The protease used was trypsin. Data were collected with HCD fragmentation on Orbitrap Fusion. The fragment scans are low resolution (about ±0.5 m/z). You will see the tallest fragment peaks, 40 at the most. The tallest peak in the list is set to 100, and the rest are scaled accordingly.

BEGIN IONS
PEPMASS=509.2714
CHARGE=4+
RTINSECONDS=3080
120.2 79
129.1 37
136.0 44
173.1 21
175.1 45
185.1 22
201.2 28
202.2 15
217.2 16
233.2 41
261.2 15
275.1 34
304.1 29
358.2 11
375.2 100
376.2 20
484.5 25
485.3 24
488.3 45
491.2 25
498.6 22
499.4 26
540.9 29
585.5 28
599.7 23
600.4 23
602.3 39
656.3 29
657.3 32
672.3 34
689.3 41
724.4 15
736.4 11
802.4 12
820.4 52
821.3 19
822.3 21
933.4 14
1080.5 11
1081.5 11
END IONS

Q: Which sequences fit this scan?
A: KINKPGNMIMAFSNLAER
Posterior probability: 0.99

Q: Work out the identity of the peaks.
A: Imm-F at 120.2; y(1) at 175.1; y(2) at 304.1; y(3)-NH3 at 358.2; y(3) at 375.2; y(3) isotope at 376.2; y(4) at 488.3; b(9)++ at 498.6; b(11)++ at 599.7; y(5) at 602.3; y(6)-NH3 at 672.3; y(6) at 689.3; a(7) at 724.4

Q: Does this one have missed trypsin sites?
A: The chain stayed uncut after K1, which makes 1.